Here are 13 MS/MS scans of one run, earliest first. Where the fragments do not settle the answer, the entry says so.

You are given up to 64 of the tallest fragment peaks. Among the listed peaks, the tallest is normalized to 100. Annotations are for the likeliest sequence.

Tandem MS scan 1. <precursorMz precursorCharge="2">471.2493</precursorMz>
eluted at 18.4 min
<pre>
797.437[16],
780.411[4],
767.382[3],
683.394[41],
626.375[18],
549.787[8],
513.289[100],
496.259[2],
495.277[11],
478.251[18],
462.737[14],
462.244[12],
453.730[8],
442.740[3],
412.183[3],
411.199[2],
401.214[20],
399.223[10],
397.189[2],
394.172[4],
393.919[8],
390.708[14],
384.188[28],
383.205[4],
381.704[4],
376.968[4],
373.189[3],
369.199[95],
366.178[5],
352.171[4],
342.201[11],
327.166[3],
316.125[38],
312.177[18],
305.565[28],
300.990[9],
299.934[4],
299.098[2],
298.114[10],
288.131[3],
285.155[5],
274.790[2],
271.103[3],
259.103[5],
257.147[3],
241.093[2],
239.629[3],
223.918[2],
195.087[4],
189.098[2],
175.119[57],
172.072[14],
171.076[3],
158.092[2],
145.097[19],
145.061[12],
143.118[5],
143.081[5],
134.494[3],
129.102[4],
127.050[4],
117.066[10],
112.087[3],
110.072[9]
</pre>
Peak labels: none
Best candidate: unknown

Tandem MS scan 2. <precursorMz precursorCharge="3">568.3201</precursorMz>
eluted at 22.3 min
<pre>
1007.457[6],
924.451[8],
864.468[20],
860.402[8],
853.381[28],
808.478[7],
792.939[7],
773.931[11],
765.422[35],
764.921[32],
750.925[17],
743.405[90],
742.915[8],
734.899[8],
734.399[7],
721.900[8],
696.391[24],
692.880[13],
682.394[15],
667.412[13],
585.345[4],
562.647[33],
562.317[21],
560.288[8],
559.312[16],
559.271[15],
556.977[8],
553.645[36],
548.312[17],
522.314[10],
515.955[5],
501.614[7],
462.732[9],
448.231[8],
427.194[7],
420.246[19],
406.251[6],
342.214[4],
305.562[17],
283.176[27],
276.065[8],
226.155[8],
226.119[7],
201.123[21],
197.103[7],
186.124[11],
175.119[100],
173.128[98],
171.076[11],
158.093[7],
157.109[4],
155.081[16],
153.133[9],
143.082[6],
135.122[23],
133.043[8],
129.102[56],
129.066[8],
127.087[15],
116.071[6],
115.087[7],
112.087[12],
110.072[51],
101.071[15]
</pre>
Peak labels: y1 +R = 175.119, y4 +PLH = 522.314, y8 = 864.468, y10^2+ +PR = 559.312, y13^3+ +TQR = 501.614, b2 +TV = 201.123, b7^2+ = 420.246, b13^2+ = 696.391, b14^2+ +H = 764.921, y1-18 = 157.109, y1-17 = 158.093, y12-17^2+ = 692.880, y13-18^2+ = 742.915, y13-17^2+ = 743.405, y14-17^2+ = 792.939, a2 = 173.128, precursor-18^3+ = 562.317, precursor-17^3+ = 562.647, imm(Q) = 101.071, imm(H) = 110.072, imm(R-17) = 112.087, b14^2+ isotope = 765.422
Best candidate: TVTQRPRPSSAPLHR
Probability correct: 0.80

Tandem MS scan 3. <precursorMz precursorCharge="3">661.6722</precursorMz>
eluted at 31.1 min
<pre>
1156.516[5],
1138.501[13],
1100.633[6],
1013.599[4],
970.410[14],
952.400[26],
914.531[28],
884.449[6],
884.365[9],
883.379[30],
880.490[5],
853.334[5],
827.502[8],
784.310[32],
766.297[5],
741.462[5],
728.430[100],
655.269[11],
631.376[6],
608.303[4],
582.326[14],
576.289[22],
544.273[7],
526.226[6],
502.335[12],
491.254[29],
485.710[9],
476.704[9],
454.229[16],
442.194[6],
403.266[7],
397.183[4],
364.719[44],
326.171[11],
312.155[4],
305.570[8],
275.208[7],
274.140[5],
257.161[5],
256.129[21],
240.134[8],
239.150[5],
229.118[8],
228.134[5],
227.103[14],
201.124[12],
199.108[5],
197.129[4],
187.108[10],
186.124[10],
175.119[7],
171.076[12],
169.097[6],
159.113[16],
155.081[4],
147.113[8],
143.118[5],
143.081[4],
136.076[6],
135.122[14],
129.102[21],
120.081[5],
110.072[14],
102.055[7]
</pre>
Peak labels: y1 +K = 147.113, y2 +K = 275.208, y3 +Q = 403.266, y4 +V = 502.335, y5 +E = 631.376, y6 +P = 728.430, y6^2+ = 364.719, y7 +V = 827.502, y8 +S = 914.531, y9 +V = 1013.599, y10 +S = 1100.633, b4 = 397.183, b5 +E = 526.226, b6 +E = 655.269, b7 +E = 784.310, b8 +V = 883.379, b8^2+ = 442.194, b9 +S = 970.410, b9^2+ = 485.710, b11 +VS = 1156.516, y1-18 = 129.102, b7-18 = 766.297, b9-18 = 952.400, b9-18^2+ = 476.704, b11-18 = 1138.501, internal-VS-28 = 159.113, internal-VS-18 = 169.097, internal-VS = 187.108, internal-VP = 197.129, internal-PE-28 = 199.108, internal-EV-28 = 201.124, internal-PE = 227.103, internal-VQ = 228.134, internal-EV = 229.118, internal-SVS-18 = 256.129, internal-QK = 257.161, internal-SVS = 274.140, internal-VPE = 326.171, internal-PEVQ = 454.229, internal-PEVQK = 582.326, imm(E) = 102.055, imm(H) = 110.072
Best candidate: ASHTEEEVSVSVPEVQKK
Probability correct: 0.99

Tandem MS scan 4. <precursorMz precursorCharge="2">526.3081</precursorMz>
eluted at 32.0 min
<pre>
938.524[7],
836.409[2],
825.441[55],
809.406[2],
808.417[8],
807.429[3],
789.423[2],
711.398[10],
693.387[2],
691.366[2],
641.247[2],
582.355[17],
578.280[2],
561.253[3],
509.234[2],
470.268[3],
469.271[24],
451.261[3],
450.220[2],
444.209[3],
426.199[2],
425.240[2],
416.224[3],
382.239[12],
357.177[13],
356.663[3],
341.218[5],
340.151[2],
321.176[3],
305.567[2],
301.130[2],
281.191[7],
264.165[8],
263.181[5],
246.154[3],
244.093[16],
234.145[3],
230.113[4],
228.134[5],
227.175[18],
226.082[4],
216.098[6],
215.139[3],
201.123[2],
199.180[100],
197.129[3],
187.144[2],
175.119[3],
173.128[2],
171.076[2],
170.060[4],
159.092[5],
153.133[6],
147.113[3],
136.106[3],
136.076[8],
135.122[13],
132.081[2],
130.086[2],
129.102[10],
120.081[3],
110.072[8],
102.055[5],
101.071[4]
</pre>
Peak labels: y1 +K(+6.02) = 153.133, y2 +Q = 281.191, y3 +T = 382.239, y4 +S = 469.271, y5 +L = 582.355, y6 +E = 711.398, y7 +N = 825.441, y8 +I = 938.524, b2 +LI = 227.175, b3 +N = 341.218, y1-18 = 135.122, y1-17 = 136.106, y2-18 = 263.181, y2-17 = 264.165, y4-18 = 451.261, y6-18 = 693.387, y7-18 = 807.429, y7-17 = 808.417, a2 = 199.180, internal-LS-28 = 173.128, internal-LS = 201.123, internal-NE-28 = 216.098, internal-NE-18 = 226.082, internal-IN = 228.134, internal-TQ = 230.113, internal-NE = 244.093, internal-INE = 357.177, internal-NELS = 444.209, imm(Q) = 101.071, imm(E) = 102.055
Best candidate: LINELSTQK(+6.02)
Probability correct: 0.99

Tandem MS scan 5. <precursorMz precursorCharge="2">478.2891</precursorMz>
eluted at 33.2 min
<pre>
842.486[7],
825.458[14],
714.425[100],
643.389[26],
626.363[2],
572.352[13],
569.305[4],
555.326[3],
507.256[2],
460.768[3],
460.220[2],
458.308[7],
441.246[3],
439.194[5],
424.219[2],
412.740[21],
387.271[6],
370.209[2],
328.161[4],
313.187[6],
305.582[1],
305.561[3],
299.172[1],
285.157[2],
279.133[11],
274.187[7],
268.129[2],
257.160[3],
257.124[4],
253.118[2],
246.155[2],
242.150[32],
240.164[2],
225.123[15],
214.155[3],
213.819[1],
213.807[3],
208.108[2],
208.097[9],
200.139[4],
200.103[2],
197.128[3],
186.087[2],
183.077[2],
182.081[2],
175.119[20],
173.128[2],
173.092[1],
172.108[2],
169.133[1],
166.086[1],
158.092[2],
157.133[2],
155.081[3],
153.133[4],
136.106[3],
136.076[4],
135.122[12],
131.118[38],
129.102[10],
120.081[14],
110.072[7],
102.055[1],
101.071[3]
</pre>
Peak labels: y1 +R = 175.119, y2 +V = 274.187, y3 +L = 387.271, y4 +A = 458.308, y5 +N = 572.352, y6 +A = 643.389, y7 +A = 714.425, y8 +Q = 842.486, b2 +LQ = 242.150, b3 +A = 313.187, b6 +ANA = 569.305, y1-17 = 158.092, y2-17 = 257.160, y5-17 = 555.326, y6-17 = 626.363, y8-17 = 825.458, b2-17 = 225.123, a2 = 214.155, internal-QA-28 = 172.108, internal-AN = 186.087, internal-QA = 200.103, internal-AAN = 257.124, internal-NAL = 299.172, internal-AANA = 328.161, internal-ANAL = 370.209, imm(Q) = 101.071
Best candidate: LQAANALVR
Probability correct: 0.99

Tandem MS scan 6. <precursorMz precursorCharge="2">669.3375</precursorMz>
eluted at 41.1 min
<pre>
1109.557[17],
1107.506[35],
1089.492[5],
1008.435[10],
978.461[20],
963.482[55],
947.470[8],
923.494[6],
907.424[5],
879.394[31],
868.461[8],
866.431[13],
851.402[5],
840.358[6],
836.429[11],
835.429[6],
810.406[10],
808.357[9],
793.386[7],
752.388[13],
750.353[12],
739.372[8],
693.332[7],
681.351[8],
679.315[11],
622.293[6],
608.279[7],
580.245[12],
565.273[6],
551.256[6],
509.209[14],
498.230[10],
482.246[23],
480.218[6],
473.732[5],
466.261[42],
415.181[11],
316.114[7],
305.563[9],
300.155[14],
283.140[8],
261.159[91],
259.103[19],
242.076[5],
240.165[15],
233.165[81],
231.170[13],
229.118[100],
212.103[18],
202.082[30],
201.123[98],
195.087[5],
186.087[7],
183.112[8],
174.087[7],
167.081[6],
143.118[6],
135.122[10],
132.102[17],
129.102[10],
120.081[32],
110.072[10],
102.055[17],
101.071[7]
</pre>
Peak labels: y1 +L = 132.102, y2 +V = 231.170, y7 = 739.372, y8 +A = 810.406, y9 +L = 923.494, y11 +AD = 1109.557, b2 +VE = 229.118, b3 +A = 300.155, b4 +D = 415.181, b8 = 793.386, b10 +GQ = 978.461, b11 +E = 1107.506, b11-18 = 1089.492, a2 = 201.123, internal-EAD = 316.114, imm(Q) = 101.071, imm(E) = 102.055, imm(H) = 110.072
Best candidate: VEADLAGHGQEVL
Probability correct: 0.95

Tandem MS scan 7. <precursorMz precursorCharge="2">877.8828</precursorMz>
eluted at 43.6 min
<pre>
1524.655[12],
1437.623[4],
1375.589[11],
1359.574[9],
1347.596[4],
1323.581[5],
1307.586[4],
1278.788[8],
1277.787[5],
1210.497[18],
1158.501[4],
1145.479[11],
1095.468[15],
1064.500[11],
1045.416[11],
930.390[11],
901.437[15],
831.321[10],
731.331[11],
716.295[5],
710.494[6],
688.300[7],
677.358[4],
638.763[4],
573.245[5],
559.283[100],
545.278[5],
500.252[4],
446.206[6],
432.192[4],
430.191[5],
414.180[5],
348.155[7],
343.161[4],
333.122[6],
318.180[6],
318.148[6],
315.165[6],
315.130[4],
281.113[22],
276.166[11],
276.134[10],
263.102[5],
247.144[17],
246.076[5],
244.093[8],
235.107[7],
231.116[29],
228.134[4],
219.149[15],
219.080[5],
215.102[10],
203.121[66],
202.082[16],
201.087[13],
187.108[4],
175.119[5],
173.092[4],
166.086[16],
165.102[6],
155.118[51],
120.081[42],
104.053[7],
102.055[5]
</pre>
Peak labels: y1 +F = 166.086, y2 +D = 281.113, y9 = 1095.468, y10 +D = 1210.497, y11 +L = 1323.581, y12 +N = 1437.623, y13 +S = 1524.655, b2 +VM = 231.116, b3 +S = 318.148, b4 +N = 432.192, b5 +L = 545.278, b12 = 1375.589, b12^2+ = 688.300, y2-18 = 263.102, b4-18 = 414.180, a2 = 203.121, a12 = 1347.596, internal-SNL = 315.165, internal-MSN = 333.122, internal-NLD = 343.161, internal-SNLD = 430.191, internal-MSNL = 446.206, imm(E) = 102.055, imm(M) = 104.053, imm(F) = 120.081
Best candidate: VMSNLDSNRDNEVDF
Probability correct: 0.99

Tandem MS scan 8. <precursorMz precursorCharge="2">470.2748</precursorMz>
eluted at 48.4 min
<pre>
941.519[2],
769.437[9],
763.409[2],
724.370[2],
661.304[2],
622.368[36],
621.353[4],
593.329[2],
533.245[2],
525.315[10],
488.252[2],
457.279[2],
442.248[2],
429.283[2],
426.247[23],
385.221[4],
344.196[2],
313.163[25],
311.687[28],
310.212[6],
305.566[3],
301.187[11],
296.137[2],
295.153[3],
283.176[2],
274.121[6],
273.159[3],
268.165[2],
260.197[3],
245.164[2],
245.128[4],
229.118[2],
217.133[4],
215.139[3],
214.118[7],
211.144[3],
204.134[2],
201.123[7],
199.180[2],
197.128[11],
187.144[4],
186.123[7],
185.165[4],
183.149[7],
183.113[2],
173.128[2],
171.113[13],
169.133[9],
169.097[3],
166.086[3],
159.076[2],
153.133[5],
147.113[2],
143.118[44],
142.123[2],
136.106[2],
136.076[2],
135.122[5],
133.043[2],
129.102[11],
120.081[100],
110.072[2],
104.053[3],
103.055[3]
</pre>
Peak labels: y1 +K(+6.02) = 153.133, y2 +C(+57.02) = 313.163, y3 +L = 426.247, y4 +V = 525.315, y5 +P = 622.368, y5^2+ = 311.687, y6 +F = 769.437, y6^2+ = 385.221, b2 +GI = 171.113, y1-18 = 135.122, y1-17 = 136.106, y2-18 = 295.153, y2-17 = 296.137, a2 = 143.118, internal-PV-28 = 169.133, internal-PV = 197.128, internal-FP-28 = 217.133, internal-FP = 245.128, internal-LC(+57.02) = 274.121, internal-PVL = 310.212, internal-FPV = 344.196, internal-IFPV = 457.279, imm(F) = 120.081, imm(C(cam)) = 133.043
Best candidate: GIFPVLC(+57.02)K(+6.02)
Probability correct: 0.99

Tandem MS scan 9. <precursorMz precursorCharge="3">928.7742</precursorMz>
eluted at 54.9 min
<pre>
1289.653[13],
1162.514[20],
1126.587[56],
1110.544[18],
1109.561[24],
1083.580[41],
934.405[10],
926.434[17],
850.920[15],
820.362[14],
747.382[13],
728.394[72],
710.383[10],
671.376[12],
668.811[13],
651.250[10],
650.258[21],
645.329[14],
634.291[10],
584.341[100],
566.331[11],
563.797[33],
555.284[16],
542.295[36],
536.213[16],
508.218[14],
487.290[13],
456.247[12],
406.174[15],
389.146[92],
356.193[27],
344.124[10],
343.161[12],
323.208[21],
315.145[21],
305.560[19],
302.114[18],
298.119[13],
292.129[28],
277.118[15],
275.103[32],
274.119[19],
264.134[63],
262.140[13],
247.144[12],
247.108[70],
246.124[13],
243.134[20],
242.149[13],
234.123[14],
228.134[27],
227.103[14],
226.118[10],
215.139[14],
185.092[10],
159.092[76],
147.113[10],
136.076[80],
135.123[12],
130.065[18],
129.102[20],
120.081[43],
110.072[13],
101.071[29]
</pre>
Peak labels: y1 +K = 147.113, y2 +D = 262.140, y4 +PK = 487.290, y5 +P = 584.341, y6 +S = 671.376, y7 +G = 728.394, b2 +QY = 292.129, b3 +N = 406.174, y1-18 = 129.102, y5-18 = 566.331, y7-18 = 710.383, y7-17^2+ = 356.193, b2-18 = 274.119, b2-17 = 275.103, b3-17 = 389.146, b4-17 = 536.213, b5-18 = 650.258, b5-17 = 651.250, b7-18 = 820.362, b8-18 = 934.405, b10-18 = 1162.514, a1 = 101.071, a2 = 264.134, internal-SP = 185.092, internal-LN = 228.134, internal-DW = 302.114, internal-PPK = 323.208, internal-NLD = 343.161, internal-LNLD = 456.247, imm(F) = 120.081, imm(Y) = 136.076, imm(W) = 159.092
Best candidate: QYNFDGLNLDWQ(+0.98)YPGSRGSPPKDK picked at isotope +1
Probability correct: 0.70
Competing matches: QYNFDGLNLDWQYPGSRGSPPKDK picked at isotope +2 - 0.15
The extra dalton could be deamidation or an isotope peak.

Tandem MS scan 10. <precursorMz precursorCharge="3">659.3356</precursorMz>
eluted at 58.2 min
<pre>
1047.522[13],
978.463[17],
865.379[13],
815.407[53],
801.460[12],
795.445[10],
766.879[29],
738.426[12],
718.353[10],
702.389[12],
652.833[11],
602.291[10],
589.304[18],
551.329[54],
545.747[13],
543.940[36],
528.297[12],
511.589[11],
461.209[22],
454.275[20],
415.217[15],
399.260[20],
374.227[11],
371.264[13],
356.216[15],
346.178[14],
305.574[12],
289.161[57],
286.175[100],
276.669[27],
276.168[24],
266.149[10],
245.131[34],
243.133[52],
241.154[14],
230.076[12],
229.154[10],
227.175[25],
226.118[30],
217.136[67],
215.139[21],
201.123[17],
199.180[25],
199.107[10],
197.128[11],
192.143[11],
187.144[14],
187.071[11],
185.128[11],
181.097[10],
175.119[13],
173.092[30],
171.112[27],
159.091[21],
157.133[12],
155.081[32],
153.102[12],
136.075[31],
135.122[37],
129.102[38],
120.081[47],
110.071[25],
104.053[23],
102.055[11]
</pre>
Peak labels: y1 +R = 175.119, y2 +N = 289.161, y4 +GD = 461.209, y5 +K = 589.304, y6 +L = 702.389, y7 +V = 801.460, y9 +MD = 1047.522, y12^2+ +GTV = 652.833, y13^2+ +M = 718.353, y14^2+ +P = 766.879, y15^2+ +P = 815.407, y15^3+ = 543.940, b2 +ML = 245.131, b3 +T = 346.178, a2 = 217.136, imm(M) = 104.053
Best candidate: MLTPPMGTVMDVLKGDNR picked at isotope +1
Probability correct: 0.99

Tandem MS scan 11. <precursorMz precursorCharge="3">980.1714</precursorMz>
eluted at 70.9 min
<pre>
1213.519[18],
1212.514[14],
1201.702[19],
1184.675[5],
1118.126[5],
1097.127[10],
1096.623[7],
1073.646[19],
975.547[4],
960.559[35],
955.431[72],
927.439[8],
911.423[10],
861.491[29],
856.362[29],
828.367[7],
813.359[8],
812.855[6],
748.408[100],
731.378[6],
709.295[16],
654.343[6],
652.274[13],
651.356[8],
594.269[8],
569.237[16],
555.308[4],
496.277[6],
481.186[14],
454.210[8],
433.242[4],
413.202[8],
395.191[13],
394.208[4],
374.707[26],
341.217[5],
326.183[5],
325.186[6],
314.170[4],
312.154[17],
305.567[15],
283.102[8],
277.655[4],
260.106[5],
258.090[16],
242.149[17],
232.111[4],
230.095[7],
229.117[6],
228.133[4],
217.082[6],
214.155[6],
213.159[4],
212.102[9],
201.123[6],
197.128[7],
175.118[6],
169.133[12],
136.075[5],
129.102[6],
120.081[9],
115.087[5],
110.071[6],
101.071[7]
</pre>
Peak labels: y1 +R = 175.118, y4^2+ +HLE = 277.655, y5 +P = 651.356, y5^2+ = 326.183, y6 +P = 748.408, y6^2+ = 374.707, y7 +L = 861.491, y8 +V = 960.559, y9 +I = 1073.646, y10 +Q = 1201.702, b4 = 481.186, b5 +L = 594.269, b6 +D = 709.295, b7 +F = 856.362, b8 +V = 955.431, b10 +PC(+57.02) = 1212.514, b14^2+ = 812.855, y6-17 = 731.378, y10-17 = 1184.675, a7 = 828.367, a8 = 927.439, internal-VP-28 = 169.133, internal-VP = 197.128, internal-LS = 201.123, internal-IV = 213.159, internal-IQ-28 = 214.155, internal-DT = 217.082, internal-LD = 229.117, internal-PC(+57.02)-28 = 230.095, internal-IQ = 242.149, internal-PC(+57.02) = 258.090, internal-PVD = 312.154, internal-QIV = 341.217, internal-PVDT = 413.202, internal-VPC(+57.02)P = 454.210, internal-PC(+57.02)PVD = 569.237, internal-PVDTIQ = 654.343, imm(Q) = 101.071, imm(H) = 110.071, imm(F) = 120.081, b14^2+ isotope = 813.359, b10 isotope = 1213.519
Best candidate: C(+39.99)LSHLDFVPC(+57.02)PVDTIQIVLPPHLER
Probability correct: 0.70

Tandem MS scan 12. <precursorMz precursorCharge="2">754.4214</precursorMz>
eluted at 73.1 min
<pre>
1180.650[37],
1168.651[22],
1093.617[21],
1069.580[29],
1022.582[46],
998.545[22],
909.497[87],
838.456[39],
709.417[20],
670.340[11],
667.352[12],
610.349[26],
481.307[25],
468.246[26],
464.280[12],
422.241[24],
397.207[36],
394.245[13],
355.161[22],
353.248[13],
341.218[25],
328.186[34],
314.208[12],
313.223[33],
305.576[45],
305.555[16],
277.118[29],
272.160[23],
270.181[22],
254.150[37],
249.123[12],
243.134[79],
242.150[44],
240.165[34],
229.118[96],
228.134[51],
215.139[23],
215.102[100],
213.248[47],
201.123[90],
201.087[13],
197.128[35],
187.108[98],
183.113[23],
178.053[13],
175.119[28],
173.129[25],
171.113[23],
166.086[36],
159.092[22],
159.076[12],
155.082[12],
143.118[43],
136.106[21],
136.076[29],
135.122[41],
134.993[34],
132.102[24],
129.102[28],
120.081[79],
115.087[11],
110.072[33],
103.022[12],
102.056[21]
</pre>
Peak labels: y2 +SK(+6.02) = 240.165, y3 +L = 353.248, y4 +Q = 481.307, y5 +E = 610.349, y6 +V = 709.417, y7 +E = 838.456, y8 +A = 909.497, y9 +L = 1022.582, y10 +A = 1093.617, y11 +S = 1180.650, b2 +DV = 215.102, b3 +L = 328.186, y1-18 = 135.122, y1-17 = 136.106, y4-17 = 464.280, b4-18 = 397.207, b5-18 = 468.246, a2 = 187.108, internal-LSA-18 = 254.150, internal-LSA = 272.160, imm(E) = 102.056
Best candidate: DVLSALAEVEQLSK(+6.02)
Probability correct: 0.99

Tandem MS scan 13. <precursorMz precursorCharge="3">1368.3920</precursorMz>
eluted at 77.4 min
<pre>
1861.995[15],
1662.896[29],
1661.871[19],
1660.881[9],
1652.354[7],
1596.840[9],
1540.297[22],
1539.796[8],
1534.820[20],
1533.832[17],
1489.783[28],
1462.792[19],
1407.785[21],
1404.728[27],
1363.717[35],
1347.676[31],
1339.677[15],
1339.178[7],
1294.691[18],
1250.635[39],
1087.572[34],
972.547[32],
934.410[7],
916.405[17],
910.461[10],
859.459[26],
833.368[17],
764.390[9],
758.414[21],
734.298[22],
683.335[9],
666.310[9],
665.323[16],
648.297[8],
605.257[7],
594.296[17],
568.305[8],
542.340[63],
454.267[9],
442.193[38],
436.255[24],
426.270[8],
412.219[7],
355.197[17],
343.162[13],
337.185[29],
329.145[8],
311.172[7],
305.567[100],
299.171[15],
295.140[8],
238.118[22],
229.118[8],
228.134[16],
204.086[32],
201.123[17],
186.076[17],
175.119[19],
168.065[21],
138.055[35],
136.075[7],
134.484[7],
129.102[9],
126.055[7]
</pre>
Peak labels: y1 +R = 175.119, y5 = 542.340, y7 +SE = 758.414, y8 +T = 859.459, y9 +L = 972.547, y10 +D = 1087.572, y11 +Y = 1250.635, y12 +L = 1363.717, y13 +V = 1462.792, y14 +A = 1533.832, y15 +Q = 1661.871, y17 +TV = 1861.995, y24^2+ = 1347.676, y28^2+ = 1539.796, b4 = 355.197, b5 +V = 454.267, b6 +N = 568.305, b7 +D = 683.335, b9 +VQ = 910.461, b13 = 1294.691, b14 +L = 1407.785, y24-17^2+ = 1339.178, b4-18 = 337.185, b5-18 = 436.255, b7-18 = 665.323, b7-17 = 666.310, b8-18 = 764.390, a2 = 129.102, a5 = 426.270, internal-TV = 201.123, internal-VQ = 228.134, internal-EV = 229.118, internal-VQA = 299.171, internal-VND = 329.145, internal-DVQ = 343.162, internal-PTVN = 412.219, internal-PNTE = 442.193, internal-PNTEY = 605.257, internal-PNTEYE = 734.298, imm(Y) = 136.075, y24-17^2+ isotope = 1339.677, y28^2+ isotope = 1540.297
Best candidate: VGPTVNDVQLTGLLPNTEYEVTVQAVLYDLTSEPAKAR picked at isotope +2
Probability correct: 0.65
Competing matches: VGPTVNDVQLTGLLPN(+0.98)TEYEVTVQAVLYDLTSEPAKAR picked at isotope +1 - 0.35
The extra dalton could be deamidation or an isotope peak.

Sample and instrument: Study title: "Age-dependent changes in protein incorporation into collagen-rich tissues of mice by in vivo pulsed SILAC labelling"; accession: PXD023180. In terms of species, the sample is from Mus musculus. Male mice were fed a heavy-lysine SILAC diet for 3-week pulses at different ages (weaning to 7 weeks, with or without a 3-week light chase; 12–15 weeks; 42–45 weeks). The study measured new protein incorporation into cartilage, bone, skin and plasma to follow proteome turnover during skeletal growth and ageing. Conditions of this sample: treatment: pulsed SILAC heavy lysine diet. Protein digestion was performed with trypsin. The technique used to fragment the peptides was HCD.